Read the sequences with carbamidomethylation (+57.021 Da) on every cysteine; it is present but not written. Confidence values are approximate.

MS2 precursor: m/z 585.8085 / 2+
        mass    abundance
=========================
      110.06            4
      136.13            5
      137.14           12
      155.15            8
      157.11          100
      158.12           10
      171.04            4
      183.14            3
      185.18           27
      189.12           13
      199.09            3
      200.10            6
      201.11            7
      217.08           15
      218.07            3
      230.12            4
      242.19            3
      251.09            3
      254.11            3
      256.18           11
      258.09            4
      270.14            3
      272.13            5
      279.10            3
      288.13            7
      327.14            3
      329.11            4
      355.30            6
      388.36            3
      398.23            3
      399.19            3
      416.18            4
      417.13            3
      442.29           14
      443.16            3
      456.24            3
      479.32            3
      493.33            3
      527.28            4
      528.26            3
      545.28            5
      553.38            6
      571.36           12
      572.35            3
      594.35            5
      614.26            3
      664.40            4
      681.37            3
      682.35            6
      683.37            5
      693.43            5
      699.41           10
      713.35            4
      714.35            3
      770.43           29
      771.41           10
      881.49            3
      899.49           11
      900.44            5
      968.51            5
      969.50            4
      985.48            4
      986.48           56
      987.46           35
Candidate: AISEAQESVTK[Label:13C(6)15N(2)] 99%
Mods: a heavy SILAC label on K11; Elemental formula: C42[13C]6H83N11[15N]2O20; Calculated mass: 1169.6019 Da; Bond coverage: 9 of 10; Protein match: Zinc finger CCCH domain-containing protein 14 (ZC3H14, Q6PJT7); Measured neutral mass: 1169.602 Da; Residues the ladder does not order: A1-I2
Identified fragments:
155.15  y1
256.18  y2
355.30  y3
442.29  y4
571.36  y5
699.41  y6
770.43  y7
899.49  y8
986.48  y9
185.18  b2
272.13  b3
137.14  y1-H2O
553.38  y5-H2O
681.37  y6-H2O
682.35  y6-NH3
881.49  y8-H2O
968.51  y9-H2O
254.11  b3-H2O
157.11  a2
443.16  y4 M+1
771.41  y7 M+1
900.44  y8 M+1
987.46  y9 M+1

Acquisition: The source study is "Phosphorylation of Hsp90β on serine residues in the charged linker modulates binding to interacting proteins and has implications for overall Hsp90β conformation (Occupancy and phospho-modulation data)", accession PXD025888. Organism: Homo sapiens. Instrument used: Orbitrap Fusion. Fragment masses are of low resolution, good to about 0.5 m/z.